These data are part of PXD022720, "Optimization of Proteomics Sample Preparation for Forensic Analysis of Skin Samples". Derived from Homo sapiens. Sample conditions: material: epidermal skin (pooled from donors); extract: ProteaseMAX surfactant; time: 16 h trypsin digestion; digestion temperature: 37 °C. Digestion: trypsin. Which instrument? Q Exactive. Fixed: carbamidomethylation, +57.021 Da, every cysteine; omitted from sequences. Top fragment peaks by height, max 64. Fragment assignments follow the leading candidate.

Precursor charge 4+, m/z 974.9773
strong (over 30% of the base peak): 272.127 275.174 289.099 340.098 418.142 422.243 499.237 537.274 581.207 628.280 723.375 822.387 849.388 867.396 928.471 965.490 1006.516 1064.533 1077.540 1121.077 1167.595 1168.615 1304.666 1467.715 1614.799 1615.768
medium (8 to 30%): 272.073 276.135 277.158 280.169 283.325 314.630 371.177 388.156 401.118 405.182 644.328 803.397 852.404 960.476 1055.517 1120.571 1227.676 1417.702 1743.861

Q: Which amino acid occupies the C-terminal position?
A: Lysine (K)

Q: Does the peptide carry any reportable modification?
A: None to report.

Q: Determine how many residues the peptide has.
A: It contains 32 residues.

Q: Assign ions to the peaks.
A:
272.127,DGV internal
275.174,y2
276.135,QF internal
277.158,b2
289.099,CQ internal
371.177,PIC internal
405.182,QEF internal
418.142,CQE internal
422.243,y3
499.237,PICQ internal
537.274,y4
581.207,CQEY internal
628.280,PICQE internal
644.328,y11-NH3²⁺
723.375,y6
849.388,b7-H2O
852.404,y7
867.396,b7
928.471,y15²⁺
965.490,y8
1006.516,y17²⁺
1055.517,y18-NH3²⁺
1077.540,b9
1120.571,y19²⁺
1121.077,y19²⁺ iso1
1167.595,y10
1304.666,y11
1467.715,y12
1614.799,y13

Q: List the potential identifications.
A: LYGEQEFPICQEYLDGVIQFYHTTIESVDFQK
Conf.: 99%
Other candidates: none in contention

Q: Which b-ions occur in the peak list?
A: b2, b7 and b9.

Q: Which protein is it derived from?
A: Serpin B12 (SERPINB12, Q96P63), residues 118 to 149.